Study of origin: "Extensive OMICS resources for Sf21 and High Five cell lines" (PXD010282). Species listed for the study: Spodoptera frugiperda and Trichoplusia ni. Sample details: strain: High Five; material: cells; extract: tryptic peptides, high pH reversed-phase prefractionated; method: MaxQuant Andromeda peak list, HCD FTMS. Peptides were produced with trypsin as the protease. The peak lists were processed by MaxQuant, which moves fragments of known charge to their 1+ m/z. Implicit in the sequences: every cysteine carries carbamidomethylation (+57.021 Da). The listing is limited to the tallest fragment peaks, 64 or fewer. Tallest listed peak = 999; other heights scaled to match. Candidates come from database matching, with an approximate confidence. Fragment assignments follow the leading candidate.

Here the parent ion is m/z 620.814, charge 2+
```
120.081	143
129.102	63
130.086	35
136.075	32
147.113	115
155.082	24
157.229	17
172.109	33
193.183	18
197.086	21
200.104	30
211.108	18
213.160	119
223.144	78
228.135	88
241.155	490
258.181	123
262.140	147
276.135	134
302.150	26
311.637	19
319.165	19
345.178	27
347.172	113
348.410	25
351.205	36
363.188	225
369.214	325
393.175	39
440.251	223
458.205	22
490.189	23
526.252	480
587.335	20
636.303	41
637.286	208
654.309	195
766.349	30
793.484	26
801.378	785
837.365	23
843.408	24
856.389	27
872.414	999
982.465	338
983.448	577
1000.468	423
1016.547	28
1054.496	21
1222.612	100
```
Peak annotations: 120.081 imm(F) | 129.102 y1-H2O | 130.086 y1-NH3 | 136.075 imm(Y) | 147.113 y1 | 172.109 internal QA-CO | 200.104 internal QA | 213.160 a2 | 223.144 b2-H2O | 228.135 internal VQ | 241.155 b2 | 262.140 y2 | 276.135 internal FQ | 345.178 y3-H2O | 347.172 internal QAF | 351.205 b3-H2O | 363.188 y3 | 369.214 b3 | 393.175 internal QYT | 440.251 b4 | 526.252 y4 | 636.303 y5-H2O | 637.286 y5-NH3 | 654.309 y5 | 801.378 y6 | 872.414 y7 | 982.465 y8-H2O | 983.448 y8-NH3 | 1000.468 y8
Suggested sequence: (fo)-LVQAFQYTDK 75%
Observed mass: 1239.613 Da